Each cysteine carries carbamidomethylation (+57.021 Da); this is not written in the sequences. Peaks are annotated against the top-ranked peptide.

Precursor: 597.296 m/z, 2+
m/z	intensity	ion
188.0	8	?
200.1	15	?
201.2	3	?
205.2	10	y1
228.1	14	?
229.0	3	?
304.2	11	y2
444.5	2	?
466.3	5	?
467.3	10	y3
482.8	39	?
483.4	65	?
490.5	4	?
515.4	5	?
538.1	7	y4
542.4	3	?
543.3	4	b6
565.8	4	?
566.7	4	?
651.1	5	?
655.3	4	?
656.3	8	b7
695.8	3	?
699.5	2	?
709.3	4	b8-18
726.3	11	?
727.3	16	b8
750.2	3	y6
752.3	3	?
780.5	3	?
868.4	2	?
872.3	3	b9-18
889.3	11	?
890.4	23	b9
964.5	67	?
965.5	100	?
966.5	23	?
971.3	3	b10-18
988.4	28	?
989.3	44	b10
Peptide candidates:
1. Q(+0.98)AGGEVLAYVW | 90%
Modifications: deamidation on Q1
Elemental formula: C56H80N12O17
Calculated mass: 1192.5764 Da
Share of listed intensity explained: 25%
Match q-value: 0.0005
From protein: Small ribosomal subunit protein uS8 (rpsH, P12879)
Residues: 122-132
Measured neutral mass: 1192.577 Da
Stretches of unproven order: Q1-E5

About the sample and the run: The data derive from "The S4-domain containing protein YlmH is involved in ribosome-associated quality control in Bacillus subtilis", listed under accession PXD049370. This one is from Bacillus subtilis subsp. subtilis str. 168. Experimental condition: strain: 168; material: cells; medium: LB; extract: anti-FLAG affinity pull-down, in-gel tryptic digest. The protease used was trypsin. MS used: Q Exactive Plus. Fragments were measured at unit resolution, so match them within 0.5 m/z.